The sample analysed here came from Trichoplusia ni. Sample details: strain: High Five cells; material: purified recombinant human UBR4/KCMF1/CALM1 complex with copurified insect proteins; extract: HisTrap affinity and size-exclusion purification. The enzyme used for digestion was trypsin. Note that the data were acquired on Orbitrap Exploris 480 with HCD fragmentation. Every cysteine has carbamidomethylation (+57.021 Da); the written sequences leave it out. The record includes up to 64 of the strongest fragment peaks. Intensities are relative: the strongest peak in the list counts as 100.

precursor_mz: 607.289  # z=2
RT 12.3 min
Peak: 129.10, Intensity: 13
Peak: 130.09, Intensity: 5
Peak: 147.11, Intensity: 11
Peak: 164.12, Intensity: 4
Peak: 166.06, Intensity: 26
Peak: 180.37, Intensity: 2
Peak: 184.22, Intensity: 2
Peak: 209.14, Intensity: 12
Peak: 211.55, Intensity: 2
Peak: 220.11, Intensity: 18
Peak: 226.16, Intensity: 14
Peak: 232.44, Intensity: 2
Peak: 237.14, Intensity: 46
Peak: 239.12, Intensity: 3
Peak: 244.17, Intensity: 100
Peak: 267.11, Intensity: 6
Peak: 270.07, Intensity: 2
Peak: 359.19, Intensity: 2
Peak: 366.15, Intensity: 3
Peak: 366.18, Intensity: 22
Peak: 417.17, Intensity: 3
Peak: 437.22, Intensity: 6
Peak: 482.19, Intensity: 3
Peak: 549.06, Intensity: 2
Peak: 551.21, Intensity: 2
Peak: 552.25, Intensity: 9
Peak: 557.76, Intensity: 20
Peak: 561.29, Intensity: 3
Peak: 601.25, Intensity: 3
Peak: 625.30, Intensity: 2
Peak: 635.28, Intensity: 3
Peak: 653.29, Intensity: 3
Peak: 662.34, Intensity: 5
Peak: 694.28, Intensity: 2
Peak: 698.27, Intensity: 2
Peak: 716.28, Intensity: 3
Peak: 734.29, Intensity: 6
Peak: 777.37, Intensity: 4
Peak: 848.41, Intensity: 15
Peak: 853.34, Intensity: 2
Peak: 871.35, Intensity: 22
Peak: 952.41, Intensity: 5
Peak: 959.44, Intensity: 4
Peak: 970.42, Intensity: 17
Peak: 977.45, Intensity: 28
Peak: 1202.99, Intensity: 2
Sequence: VHEADTTTDPK
Probability: 99%
Also possible: none
Modifications: none | Share of listed intensity explained: 76% | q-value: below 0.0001 | From protein: Serine/arginine repetitive matrix protein 1-like (LOC113503657, A0A7E5WMZ1) | Organism: Trichoplusia ni | Measured neutral mass: 1212.563 Da
Assigned peaks:
y2: 244.17
b2: 237.14
y9: 977.45
b3: 366.18
y10++: 557.76
b9: 970.42
y8: 848.41
y2-H2O: 226.16
y1-H2O: 129.10
a2: 209.14
y1: 147.11
b5: 552.25
int(HE): 267.11
b4: 437.22
y6: 662.34
y1-NH3: 130.09
b9-H2O: 952.41
y9-H2O: 959.44
y7: 777.37
b6: 653.29
b6-H2O: 635.28
int(HE-CO): 239.12
y5: 561.29
a6: 625.30
y3: 359.19